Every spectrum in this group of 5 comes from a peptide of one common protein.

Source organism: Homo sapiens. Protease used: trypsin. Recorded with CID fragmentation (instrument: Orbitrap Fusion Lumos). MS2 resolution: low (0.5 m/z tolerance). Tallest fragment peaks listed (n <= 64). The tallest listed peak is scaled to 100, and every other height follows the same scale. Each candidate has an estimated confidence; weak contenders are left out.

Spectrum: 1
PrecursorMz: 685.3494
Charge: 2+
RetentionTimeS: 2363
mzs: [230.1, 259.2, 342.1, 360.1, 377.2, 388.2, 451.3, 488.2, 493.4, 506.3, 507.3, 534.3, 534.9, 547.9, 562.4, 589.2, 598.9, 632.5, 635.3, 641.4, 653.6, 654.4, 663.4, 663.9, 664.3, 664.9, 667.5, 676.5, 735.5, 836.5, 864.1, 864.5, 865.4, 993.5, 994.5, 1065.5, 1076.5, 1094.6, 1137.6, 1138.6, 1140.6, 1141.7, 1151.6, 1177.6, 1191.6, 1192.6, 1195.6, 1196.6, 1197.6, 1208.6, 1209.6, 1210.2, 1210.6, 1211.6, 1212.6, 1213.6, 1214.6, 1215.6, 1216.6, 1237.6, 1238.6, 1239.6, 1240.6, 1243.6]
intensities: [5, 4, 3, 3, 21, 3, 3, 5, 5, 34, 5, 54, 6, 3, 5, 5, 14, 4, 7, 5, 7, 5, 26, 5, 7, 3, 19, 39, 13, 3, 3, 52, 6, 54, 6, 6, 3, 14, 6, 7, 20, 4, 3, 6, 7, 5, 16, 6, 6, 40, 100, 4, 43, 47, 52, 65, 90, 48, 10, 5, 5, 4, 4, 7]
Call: (+42.01)-MEK(+304.21)EETTR
Confidence in the match: firm, 99%
Alternatives: none
Annotated peaks:
* 259.2 = y2-NH3
* 360.1 = y3-NH3
* 377.2 = y3
* 506.3 = y4
* 507.3 = y4 isotope
* 534.3 = y6^2+
* 598.9 = y7^2+
* 635.3 = y5
* 676.5 = p-H2O^2+
* 735.5 = b3
* 836.5 = a4
* 864.5 = b4
* 865.4 = b4 isotope
* 993.5 = b5
* 994.5 = b5 isotope
* 1076.5 = b6-H2O
* 1094.6 = b6
* 1177.6 = b7-H2O
* 1195.6 = b7

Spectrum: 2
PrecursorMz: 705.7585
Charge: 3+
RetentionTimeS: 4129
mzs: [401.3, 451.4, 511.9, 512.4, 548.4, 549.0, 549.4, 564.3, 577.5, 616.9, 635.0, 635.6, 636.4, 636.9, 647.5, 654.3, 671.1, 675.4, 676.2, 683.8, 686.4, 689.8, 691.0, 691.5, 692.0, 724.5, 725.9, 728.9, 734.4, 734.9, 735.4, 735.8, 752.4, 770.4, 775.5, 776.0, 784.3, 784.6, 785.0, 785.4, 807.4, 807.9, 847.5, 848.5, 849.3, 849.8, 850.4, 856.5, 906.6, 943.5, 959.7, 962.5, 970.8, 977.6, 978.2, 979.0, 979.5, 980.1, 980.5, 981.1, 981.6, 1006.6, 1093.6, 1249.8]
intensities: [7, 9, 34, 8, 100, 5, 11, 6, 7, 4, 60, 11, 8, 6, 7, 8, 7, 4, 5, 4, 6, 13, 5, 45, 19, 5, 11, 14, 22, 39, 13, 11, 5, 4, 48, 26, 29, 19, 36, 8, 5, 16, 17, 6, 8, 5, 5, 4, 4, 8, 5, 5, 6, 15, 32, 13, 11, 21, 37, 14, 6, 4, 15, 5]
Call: (+304.21)-IK(+304.21)GDMDISVPK(+304.21)
Confidence in the match: firm, 99%
Alternatives: none
Annotated peaks:
* 451.4 = y1
* 511.9 = b4^2+
* 548.4 = y2
* 577.5 = b5^2+
* 635.0 = b6^2+
* 647.5 = y3
* 691.5 = b7^2+
* 725.9 = b8-H2O^2+
* 734.4 = y4
* 734.9 = b8^2+
* 775.5 = b9-H2O^2+
* 784.3 = b9^2+
* 847.5 = y5
* 848.5 = y5 isotope
* 849.8 = y10^2+
* 962.5 = y6
* 1093.6 = y7

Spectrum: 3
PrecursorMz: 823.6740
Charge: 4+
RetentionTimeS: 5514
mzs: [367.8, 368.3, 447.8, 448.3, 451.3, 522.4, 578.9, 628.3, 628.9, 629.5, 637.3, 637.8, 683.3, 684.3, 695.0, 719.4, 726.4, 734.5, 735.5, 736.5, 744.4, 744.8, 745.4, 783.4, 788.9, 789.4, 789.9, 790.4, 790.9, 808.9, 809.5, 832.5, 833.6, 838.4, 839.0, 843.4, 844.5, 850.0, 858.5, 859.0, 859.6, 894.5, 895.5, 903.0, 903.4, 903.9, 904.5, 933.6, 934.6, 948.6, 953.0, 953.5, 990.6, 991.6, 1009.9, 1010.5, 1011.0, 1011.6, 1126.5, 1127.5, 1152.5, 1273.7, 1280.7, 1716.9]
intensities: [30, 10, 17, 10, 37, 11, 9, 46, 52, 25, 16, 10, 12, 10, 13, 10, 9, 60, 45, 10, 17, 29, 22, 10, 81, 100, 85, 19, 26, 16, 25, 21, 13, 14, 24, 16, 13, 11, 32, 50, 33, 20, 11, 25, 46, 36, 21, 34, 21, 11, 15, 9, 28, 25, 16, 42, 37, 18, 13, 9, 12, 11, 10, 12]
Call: (+304.21)-LEGDLTGPSVDVEVPDVELEC(+57.02)PDAK(+304.21)
Confidence in the match: firm, 99%
Alternatives: none
Annotated peaks:
* 367.8 = y4^2+
* 447.8 = y5^2+
* 451.3 = y1
* 522.4 = y2
* 637.3 = y3
* 719.4 = b4
* 734.5 = y4
* 744.8 = b12^2+
* 789.4 = y11^2+
* 808.9 = b13^2+
* 832.5 = b5
* 833.6 = b5 isotope
* 838.4 = y12^2+
* 858.5 = b14^2+
* 894.5 = y5
* 895.5 = y5 isotope
* 903.4 = y13^2+
* 933.6 = b6
* 934.6 = b6 isotope
* 990.6 = b7
* 1009.9 = y15^2+
* 1273.7 = b10

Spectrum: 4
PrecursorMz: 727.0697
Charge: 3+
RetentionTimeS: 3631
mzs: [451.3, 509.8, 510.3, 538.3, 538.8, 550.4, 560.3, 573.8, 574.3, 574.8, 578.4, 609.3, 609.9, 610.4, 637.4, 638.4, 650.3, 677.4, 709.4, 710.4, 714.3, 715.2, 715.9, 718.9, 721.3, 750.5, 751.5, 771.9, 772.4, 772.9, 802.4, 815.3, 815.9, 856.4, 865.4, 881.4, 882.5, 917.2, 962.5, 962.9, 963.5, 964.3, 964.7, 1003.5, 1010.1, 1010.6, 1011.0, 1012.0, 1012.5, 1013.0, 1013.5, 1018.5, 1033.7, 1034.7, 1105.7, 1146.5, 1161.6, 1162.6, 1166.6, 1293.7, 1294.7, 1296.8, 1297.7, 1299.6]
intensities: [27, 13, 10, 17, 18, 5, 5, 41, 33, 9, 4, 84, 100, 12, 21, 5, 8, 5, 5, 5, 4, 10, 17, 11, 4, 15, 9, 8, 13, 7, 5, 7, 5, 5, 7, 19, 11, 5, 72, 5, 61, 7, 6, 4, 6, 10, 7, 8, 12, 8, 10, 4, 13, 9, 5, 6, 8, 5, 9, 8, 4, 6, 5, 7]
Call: (+304.21)-GSEVGFHGAAPDISVK(+304.21)
Confidence in the match: firm, 99%
Alternatives: none
Annotated peaks:
* 451.3 = y1
* 509.8 = b7^2+
* 538.3 = b8^2+
* 560.3 = b3-H2O
* 573.8 = b9^2+
* 578.4 = b3
* 609.3 = b10^2+
* 637.4 = y3
* 638.4 = y3 isotope
* 677.4 = b4
* 715.9 = b12^2+
* 750.5 = y4
* 751.5 = y4 isotope
* 771.9 = b13^2+
* 815.3 = b14^2+
* 881.4 = b6
* 882.5 = b6 isotope
* 962.5 = y6
* 1018.5 = b7
* 1033.7 = y7
* 1034.7 = y7 isotope
* 1146.5 = b9
* 1161.6 = y9
* 1162.6 = y9 isotope

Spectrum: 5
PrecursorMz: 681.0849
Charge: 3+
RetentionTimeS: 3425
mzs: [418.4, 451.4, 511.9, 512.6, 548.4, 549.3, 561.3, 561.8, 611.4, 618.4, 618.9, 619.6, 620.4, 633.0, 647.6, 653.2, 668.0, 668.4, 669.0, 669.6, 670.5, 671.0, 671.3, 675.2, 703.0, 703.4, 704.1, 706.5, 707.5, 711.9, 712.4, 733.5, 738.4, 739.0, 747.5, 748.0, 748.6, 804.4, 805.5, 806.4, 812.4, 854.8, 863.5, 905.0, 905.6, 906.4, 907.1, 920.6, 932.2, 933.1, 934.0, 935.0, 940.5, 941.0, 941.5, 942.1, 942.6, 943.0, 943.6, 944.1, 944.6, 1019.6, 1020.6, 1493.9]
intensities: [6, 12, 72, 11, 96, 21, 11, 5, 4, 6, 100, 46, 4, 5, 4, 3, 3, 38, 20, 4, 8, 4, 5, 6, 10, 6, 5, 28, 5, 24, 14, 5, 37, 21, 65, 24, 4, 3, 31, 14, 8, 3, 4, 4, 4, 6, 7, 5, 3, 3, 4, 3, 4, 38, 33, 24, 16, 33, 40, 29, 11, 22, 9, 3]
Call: (+304.21)-IK(+304.21)GDVDVSAPK(+304.21)
Confidence in the match: firm, 99%
Alternatives: none
Annotated peaks:
* 418.4 = b1
* 451.4 = y1
* 511.9 = b4^2+
* 548.4 = y2
* 549.3 = y2 isotope
* 561.3 = b5^2+
* 618.9 = b6^2+
* 619.6 = y3
* 620.4 = y3 isotope
* 668.4 = b7^2+
* 703.0 = b8-H2O^2+
* 706.5 = y4
* 707.5 = y4 isotope
* 711.9 = b8^2+
* 738.4 = b9-H2O^2+
* 747.5 = b9^2+
* 805.5 = y5
* 806.4 = y5 isotope
* 920.6 = y6
* 1019.6 = y7
* 1020.6 = y7 isotope
* 1493.9 = b9

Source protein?
Neuroblast differentiation-associated protein AHNAK (AHNAK, Q09666).